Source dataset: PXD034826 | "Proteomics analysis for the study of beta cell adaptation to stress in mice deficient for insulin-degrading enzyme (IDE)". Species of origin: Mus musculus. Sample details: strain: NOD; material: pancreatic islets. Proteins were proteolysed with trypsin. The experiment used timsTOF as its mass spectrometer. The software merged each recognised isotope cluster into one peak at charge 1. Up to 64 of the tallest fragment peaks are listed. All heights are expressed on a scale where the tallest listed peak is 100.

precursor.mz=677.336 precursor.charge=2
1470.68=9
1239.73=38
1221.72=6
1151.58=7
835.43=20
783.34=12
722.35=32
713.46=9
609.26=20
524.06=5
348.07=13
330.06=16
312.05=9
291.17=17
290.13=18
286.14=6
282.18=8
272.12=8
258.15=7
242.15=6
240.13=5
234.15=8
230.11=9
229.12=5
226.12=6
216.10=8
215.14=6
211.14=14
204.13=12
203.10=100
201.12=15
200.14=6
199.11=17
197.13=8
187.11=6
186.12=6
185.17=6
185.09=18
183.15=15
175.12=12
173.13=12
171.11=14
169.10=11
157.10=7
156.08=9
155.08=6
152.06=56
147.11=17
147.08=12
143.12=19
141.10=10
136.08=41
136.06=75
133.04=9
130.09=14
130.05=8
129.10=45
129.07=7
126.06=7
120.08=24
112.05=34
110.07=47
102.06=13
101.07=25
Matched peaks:
  203.10 y2
  290.13 y3
  609.26 b6
  722.35 b7
  835.43 b8
  1151.58 b11
  185.09 y2-H2O
  272.12 y3-H2O
  187.11 a2
  101.07 immonium Q
  102.06 immonium E
  110.07 immonium H
Leading candidate: VDHGAEIITQSPS
Confidence: 85%
Modified residues: none
Elemental formula: C57H92N16O22
Monoisotopic mass: 1352.6572 Da
Explained intensity: 29%
Species: Mus musculus
Measured neutral mass: 1352.657 Da
Order not fixed by the main ion series: V1-E6, T9-Q10, P12-S13